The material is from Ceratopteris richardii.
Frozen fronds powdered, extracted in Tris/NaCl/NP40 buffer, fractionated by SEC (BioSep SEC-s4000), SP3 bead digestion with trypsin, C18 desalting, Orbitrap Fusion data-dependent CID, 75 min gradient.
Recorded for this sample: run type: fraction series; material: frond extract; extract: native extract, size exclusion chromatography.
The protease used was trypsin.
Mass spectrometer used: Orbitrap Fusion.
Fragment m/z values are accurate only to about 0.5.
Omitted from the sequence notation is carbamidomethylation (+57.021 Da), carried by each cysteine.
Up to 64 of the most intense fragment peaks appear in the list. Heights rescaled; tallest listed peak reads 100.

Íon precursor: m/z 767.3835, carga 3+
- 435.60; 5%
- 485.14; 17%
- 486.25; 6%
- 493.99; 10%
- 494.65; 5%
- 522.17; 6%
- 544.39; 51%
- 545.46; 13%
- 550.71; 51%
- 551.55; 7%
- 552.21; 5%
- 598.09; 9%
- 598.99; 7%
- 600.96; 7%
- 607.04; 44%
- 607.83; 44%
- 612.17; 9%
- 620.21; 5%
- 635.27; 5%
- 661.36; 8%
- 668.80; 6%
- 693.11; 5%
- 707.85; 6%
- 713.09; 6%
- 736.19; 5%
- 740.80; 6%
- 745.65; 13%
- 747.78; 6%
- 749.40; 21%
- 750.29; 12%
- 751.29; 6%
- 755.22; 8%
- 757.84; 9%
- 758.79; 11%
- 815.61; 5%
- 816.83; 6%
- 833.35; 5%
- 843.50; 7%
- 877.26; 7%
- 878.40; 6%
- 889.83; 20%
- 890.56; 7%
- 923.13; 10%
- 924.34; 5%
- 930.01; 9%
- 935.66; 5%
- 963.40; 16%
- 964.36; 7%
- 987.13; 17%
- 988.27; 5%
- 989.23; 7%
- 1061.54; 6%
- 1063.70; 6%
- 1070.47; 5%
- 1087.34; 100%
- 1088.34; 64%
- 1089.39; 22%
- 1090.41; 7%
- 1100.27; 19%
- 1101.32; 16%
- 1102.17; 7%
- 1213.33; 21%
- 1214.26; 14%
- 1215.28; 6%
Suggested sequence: HGSDEAM(ox)GSVLIPLNQLFAER, probability 0.90
Calculated monoisotopic mass: 2299.1267 Da | Precursor error: +0.9 ppm | Bonds covered: 7 of 20 | Taxon: Ceratopteris richardii | Precursor neutral mass: 2299.129 Da
Annotation:
b10-H2O²⁺ 485.14
b10²⁺ 493.99
y4 522.17
y9²⁺ 544.39
b11²⁺ 550.71
b12-H2O²⁺ 598.09
b12²⁺ 607.04
y5 635.27
b16²⁺ 833.35
y7 877.26
b17²⁺ 889.83
b18²⁺ 963.40
b10 987.13
b10 isotope 988.27
y9 1087.34
y9 isotope 1088.34
b11 1100.27
b11 isotope 1101.32
b12 1213.33
b12 isotope 1214.26